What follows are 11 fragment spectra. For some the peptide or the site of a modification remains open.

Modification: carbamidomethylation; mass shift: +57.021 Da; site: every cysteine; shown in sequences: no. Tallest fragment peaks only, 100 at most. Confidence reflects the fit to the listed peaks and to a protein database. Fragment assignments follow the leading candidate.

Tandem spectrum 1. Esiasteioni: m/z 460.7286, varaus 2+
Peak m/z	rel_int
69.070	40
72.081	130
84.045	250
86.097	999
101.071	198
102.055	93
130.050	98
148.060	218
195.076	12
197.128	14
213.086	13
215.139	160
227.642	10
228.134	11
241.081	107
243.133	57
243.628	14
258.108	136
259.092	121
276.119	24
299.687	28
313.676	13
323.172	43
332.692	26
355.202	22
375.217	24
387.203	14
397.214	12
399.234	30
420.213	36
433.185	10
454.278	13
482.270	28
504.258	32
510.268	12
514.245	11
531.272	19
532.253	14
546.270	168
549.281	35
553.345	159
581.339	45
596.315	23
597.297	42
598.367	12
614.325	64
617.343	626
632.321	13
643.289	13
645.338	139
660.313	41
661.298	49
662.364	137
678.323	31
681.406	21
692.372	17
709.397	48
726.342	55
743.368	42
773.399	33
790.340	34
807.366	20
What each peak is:
y1 +E: 148.060
y2 +Q: 276.119
y5 +RM(ox)V: 678.323
y6 +E: 807.366
b2 +IE: 243.133
b3 +R: 399.234
b4 +M(ox): 546.270
b5 +V: 645.338
b5 2+: 323.172
b6 +Q: 773.399
b6 2+: 387.203
y1-H2O: 130.050
y2-H2O: 258.108
y2-NH3: 259.092
y5-CH4SO: 614.325
y5-H2O: 660.313
y5-NH3: 661.298
y6-CH4SO: 743.368
y6-NH3: 790.340
b4-CH4SO: 482.270
b5-CH4SO: 581.339
b6-CH4SO: 709.397
a2: 215.139
a5: 617.343
int VQ: 228.134
int ERM(ox): 433.185
int RM(ox)VQ: 531.272
int ERM(ox)V: 532.253
imm. V: 72.081
imm. E-H2O: 84.045
imm. L/I: 86.097
imm. Q: 101.071
imm. E: 102.055
Sequence: IERM(ox)VQE
P(correct): 0.90
Also possible: none in contention
PTMs: oxidation on M4; Precursor error: -0.7 ppm; Bonds covered: 6 of 6

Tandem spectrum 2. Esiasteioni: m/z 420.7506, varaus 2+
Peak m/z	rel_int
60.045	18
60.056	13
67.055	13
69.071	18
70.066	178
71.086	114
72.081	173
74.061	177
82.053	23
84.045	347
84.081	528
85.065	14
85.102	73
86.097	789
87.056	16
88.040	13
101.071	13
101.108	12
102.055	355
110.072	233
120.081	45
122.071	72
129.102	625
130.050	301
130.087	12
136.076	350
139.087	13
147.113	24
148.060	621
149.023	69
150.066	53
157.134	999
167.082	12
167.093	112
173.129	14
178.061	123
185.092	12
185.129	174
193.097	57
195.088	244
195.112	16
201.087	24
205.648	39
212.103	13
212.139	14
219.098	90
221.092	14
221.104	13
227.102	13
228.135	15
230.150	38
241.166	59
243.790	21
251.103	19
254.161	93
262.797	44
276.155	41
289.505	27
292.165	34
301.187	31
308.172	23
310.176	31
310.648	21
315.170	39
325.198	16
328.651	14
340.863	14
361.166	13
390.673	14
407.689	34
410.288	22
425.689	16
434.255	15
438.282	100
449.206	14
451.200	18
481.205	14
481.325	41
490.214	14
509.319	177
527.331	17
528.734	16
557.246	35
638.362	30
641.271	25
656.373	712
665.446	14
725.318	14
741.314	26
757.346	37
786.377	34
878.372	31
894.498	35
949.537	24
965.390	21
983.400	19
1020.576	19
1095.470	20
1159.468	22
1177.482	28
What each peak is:
y1 +E: 148.060
y2 +A: 219.098
y6: 656.373
b2 +AI: 185.129
b4 +PR: 438.282
b5 +A: 509.319
y1-H2O: 130.050
y2-H2O: 201.087
y6-H2O: 638.362
a2: 157.134
a4: 410.288
a5: 481.325
int PR: 254.161
int PRA: 325.198
imm. P: 70.066
imm. E-H2O: 84.045
imm. L/I: 86.097
imm. E: 102.055
Sequence: AIPRALAE
P(correct): 0.75
Also possible: none in contention

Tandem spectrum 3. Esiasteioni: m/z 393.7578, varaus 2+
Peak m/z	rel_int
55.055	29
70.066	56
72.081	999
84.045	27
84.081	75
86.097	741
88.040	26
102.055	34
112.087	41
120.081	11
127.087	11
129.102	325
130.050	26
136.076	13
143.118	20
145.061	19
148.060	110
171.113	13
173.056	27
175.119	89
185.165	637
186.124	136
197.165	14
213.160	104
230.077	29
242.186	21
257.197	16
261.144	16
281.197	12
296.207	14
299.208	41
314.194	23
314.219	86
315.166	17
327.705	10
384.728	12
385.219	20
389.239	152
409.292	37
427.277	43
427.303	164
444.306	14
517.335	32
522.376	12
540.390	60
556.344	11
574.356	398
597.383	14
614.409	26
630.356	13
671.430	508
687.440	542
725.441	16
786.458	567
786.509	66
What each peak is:
y1 +E: 148.060
y2 +L: 261.144
y3 +K: 389.239
y4 +K: 517.335
y5 +G: 574.356
y6 +L: 687.440
b2 +VL: 213.160
y1-H2O: 130.050
y5-H2O: 556.344
a2: 185.165
a3: 242.186
precursor: 786.509
int LG-CO: 143.118
int LG: 171.113
int GK: 186.124
int KK: 257.197
int LGK: 299.208
int GKK: 314.219
int LGKK: 427.303
imm. V: 72.081
imm. E-H2O: 84.045
imm. K-NH3: 84.081
imm. L/I: 86.097
imm. E: 102.055
Sequence: VLGKKLE
P(correct): 0.95
Also possible: none in contention
PTMs: none; Precursor error: -0.1 ppm; Bonds covered: 6 of 6

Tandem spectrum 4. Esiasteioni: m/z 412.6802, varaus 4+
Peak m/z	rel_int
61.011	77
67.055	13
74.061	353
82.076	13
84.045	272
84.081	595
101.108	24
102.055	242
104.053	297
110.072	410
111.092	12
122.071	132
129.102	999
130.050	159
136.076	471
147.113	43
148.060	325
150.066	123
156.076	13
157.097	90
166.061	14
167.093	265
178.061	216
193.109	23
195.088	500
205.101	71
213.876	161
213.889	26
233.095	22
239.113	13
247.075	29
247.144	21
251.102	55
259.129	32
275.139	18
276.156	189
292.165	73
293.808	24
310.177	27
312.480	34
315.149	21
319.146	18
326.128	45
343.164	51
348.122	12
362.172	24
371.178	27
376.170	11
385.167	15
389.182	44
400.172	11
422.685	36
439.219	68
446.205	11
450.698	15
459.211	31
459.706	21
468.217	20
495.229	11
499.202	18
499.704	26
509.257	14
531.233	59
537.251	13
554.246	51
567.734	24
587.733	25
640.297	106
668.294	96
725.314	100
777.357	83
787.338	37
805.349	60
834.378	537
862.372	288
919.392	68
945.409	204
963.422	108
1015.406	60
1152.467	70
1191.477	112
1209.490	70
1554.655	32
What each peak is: -
Sequence: unidentified

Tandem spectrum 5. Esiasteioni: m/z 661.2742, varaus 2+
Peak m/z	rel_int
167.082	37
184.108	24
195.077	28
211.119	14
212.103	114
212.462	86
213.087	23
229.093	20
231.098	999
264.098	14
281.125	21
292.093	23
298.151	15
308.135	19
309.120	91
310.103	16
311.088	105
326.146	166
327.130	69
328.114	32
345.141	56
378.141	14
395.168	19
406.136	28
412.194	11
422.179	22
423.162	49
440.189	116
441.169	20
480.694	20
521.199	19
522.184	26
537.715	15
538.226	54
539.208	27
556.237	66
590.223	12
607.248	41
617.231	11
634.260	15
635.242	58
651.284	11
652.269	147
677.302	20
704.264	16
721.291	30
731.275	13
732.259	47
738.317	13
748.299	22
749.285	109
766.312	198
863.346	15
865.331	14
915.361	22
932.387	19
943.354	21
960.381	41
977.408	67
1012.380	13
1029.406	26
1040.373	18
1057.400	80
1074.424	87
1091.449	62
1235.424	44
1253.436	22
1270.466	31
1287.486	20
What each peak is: -
Sequence: unknown

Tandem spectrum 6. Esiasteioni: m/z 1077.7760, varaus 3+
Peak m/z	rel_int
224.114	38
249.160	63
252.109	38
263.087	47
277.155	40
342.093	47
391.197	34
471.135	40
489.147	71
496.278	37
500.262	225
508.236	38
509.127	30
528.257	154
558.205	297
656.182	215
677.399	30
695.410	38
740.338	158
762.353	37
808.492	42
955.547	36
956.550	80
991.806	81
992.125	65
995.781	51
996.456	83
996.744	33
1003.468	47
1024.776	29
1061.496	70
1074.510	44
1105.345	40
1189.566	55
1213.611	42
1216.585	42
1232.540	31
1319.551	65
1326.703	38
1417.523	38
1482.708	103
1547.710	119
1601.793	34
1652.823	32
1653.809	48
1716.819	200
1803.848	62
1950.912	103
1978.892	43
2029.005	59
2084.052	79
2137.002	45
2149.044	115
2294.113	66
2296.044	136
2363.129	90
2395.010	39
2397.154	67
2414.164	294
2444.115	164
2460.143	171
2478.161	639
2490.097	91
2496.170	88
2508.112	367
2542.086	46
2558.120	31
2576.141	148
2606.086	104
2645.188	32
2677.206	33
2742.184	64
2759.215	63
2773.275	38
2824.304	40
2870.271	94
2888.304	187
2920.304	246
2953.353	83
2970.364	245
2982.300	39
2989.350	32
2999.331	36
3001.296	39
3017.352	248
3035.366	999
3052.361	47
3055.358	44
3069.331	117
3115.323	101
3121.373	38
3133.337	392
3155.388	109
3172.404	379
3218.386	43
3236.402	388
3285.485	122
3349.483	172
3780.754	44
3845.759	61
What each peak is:
y2 +DE: 263.087
y5 +PS(ph)E: 656.182
b2 +LY: 277.155
b3 +N: 391.197
b4 +H: 528.257
b6 +PD: 740.338
b10: 1213.611
b11 +L: 1326.703
b13 +QM(ox): 1601.793
b14 +D: 1716.819
b15 +S: 1803.848
b17 +PK: 2029.005
b19 +HQ: 2294.113
b21 +S(ph)D: 2576.141
y5-H3PO4: 558.205
y9-H3PO4: 1105.345
y12-H3PO4: 1417.523
y22-H3PO4: 2606.086
b14-CH4SO: 1652.823
b18-NH3: 2149.044
b20-H3PO4: 2363.129
b21-H3PO4: 2478.161
b21-H2O: 2558.120
a2: 249.160
a4: 500.262
int DPS(ph)E: 509.127
Sequence: LYNHPDVRAFLQM(ox)DSPKHQS(ph)DPS(ph)EDE
P(correct): 0.95
Also possible: none in contention
PTMs: oxidation on M13, phosphorylation on S20 and phosphorylation on S23; Precursor error: +0.3 ppm; Bonds covered: 13 of 25

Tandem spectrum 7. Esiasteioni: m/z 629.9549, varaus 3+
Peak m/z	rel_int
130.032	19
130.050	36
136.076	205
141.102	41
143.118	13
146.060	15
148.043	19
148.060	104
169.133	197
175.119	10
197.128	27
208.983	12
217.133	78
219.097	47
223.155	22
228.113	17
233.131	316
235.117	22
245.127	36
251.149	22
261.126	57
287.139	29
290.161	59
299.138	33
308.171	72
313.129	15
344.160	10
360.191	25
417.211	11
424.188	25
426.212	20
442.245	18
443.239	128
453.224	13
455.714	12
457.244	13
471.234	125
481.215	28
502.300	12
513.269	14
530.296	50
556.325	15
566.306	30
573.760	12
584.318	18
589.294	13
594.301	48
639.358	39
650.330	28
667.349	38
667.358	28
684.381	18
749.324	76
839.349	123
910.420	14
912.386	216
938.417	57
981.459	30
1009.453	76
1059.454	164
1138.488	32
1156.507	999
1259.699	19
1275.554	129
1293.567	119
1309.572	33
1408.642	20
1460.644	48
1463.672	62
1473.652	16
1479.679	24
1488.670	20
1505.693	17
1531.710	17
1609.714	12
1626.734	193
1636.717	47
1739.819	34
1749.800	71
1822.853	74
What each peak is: -
Sequence: unassigned

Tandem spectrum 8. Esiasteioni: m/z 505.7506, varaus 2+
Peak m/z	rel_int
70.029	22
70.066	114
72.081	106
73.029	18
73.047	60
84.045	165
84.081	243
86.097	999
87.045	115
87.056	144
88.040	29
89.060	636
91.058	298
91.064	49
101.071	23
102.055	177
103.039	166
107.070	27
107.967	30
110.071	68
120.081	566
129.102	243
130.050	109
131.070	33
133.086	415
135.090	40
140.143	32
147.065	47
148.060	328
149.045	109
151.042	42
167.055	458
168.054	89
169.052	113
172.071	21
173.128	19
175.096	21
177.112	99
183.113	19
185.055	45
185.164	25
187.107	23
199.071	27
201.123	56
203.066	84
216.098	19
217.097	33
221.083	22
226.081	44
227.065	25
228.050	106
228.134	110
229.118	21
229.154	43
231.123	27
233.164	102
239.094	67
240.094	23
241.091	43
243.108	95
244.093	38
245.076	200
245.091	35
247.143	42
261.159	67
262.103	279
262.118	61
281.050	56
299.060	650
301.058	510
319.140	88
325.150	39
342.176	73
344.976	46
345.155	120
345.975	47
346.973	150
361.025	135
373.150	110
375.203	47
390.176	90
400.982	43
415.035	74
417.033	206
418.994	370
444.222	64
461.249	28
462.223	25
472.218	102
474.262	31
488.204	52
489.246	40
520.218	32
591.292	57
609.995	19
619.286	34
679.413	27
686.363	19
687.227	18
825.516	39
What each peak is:
y1 +E: 148.060
y2 +N: 262.103
b2 +FN: 262.118
b3 +G: 319.140
b4 +A: 390.176
b5 +V: 489.246
y1-H2O: 130.050
y2-H2O: 244.093
y2-NH3: 245.076
b2-NH3: 245.091
b4-NH3: 373.150
b5-NH3: 472.218
b6-NH3: 619.286
a5: 461.249
int GAV: 228.134
int NGA: 243.108
int NGAV: 342.176
int FIN: 375.203
imm. V: 72.081
imm. E-H2O: 84.045
imm. L/I: 86.097
imm. N: 87.056
imm. E: 102.055
imm. F: 120.081
Sequence: FNGAVFINE
P(correct): 0.95
Also possible: none in contention
PTMs: none; Precursor error: -0.2 ppm; Bonds covered: 6 of 8

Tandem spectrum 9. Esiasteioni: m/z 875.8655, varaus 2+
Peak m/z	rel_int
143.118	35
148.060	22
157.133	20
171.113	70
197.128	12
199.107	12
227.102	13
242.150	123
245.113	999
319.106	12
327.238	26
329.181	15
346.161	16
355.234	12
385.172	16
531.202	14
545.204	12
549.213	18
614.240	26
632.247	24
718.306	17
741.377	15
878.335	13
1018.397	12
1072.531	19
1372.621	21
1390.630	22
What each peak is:
y1 +E: 148.060
y2 +P: 245.113
y3 +T: 346.161
b2 +GI: 171.113
b3 +A: 242.150
b4 +I: 355.234
y2-H2O: 227.102
y4-H2O: 385.172
y5-H2O: 545.204
b8-H2O: 741.377
a2: 143.118
a4: 327.238
int TP: 199.107
int CGT: 319.106
Sequence: GIAISDTTTT(ph)FCGTPE
P(correct): 0.20
Also possible: GIAIS(ph)DTTTTFCGTPE (0.20); GIAISDT(ph)TTTFCGTPE (0.15); GIAISDTT(ph)TTFCGTPE (0.15)
Same sequence; the site is what is uncertain.

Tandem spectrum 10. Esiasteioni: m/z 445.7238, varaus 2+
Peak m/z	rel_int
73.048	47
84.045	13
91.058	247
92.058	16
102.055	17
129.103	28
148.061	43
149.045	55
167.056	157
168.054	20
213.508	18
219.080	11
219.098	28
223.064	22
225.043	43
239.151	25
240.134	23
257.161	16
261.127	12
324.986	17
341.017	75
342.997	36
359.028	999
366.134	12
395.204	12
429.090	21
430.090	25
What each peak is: -
Sequence: no confident match

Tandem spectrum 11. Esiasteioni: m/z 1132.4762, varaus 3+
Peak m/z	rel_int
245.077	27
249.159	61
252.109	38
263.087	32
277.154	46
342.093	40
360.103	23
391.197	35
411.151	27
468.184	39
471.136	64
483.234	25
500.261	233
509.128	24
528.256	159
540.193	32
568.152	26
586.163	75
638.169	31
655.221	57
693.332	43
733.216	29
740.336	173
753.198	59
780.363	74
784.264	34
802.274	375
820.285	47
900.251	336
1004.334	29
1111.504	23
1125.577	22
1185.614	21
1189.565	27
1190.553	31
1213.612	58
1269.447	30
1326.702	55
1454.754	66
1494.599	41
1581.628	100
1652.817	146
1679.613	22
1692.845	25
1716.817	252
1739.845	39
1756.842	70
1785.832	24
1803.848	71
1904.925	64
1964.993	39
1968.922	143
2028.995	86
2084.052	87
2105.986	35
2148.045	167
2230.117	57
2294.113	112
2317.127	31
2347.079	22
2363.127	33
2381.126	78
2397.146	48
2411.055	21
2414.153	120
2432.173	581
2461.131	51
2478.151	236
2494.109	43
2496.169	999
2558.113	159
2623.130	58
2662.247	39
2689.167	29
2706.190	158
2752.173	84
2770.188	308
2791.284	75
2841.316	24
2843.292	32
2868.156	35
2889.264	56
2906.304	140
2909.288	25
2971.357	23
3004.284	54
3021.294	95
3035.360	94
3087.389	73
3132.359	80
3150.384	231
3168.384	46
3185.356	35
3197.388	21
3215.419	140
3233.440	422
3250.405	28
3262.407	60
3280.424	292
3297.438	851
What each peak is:
y2 +DE: 263.087
y7: 900.251
y14: 1679.613
y24: 2868.156
b2 +LY: 277.154
b3 +N: 391.197
b4 +H: 528.256
b6 +PD: 740.336
b10: 1213.612
b11 +L: 1326.702
b12 +Q: 1454.754
b14 +M(ox)D: 1716.817
b15 +S: 1803.848
b17 +PK: 2028.995
b19 +HQ: 2294.113
b20 +S: 2381.126
b21 +D: 2496.169
b24 +PS(ph)E: 2889.264
b25 +D: 3004.284
y2-H2O: 245.077
y7-H3PO4: 802.274
y9-H3PO4: 1004.334
y11-H3PO4: 1269.447
y13-H3PO4: 1494.599
y14-H3PO4: 1581.628
y22-H3PO4: 2558.113
y24-H3PO4: 2770.188
y26-H3PO4: 3021.294
b14-CH4SO: 1652.817
b15-CH4SO: 1739.845
b15-H2O: 1785.832
b17-CH4SO: 1964.993
b18-H2O: 2148.045
b19-CH4SO: 2230.117
b20-H2O: 2363.127
b21-CH4SO: 2432.173
b21-H2O: 2478.151
b23-H3PO4: 2662.247
b24-H3PO4: 2791.284
b25-H3PO4: 2906.304
b26-H3PO4: 3035.360
b27-H3PO4: 3150.384
a2: 249.159
a4: 500.261
a10: 1185.614
int NH: 252.109
int DED-H2O: 342.093
int DED: 360.103
int HQSD: 468.184
int DPS(ph)E: 509.128
int PS(ph)EDE: 638.169
int PKHQSD: 693.332
int PS(ph)EDED: 753.198
Sequence: LYNHPDVRAFLQM(ox)DSPKHQSDPS(ph)EDEDE
P(correct): 0.95
Also possible: none in contention
PTMs: oxidation on M13 and phosphorylation on S23; Precursor error: -0.5 ppm; Bonds covered: 16 of 27

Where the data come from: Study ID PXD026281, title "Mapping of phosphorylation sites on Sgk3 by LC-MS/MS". The material is from Homo sapiens. The study maps phosphorylation sites on recombinant human Sgk3 kinase purified from two expression hosts, insect Sf9 cells and human HEK 293T cells, to check stimulation loop, turn motif and hydrophobic motif phosphorylation. Each purified protein was digested with GluC and analysed by LC-MS/MS. Cleavage enzyme: Glu-C. Spectra from Q Exactive. Fragments with a clear isotope pattern were recalculated as singly charged ions.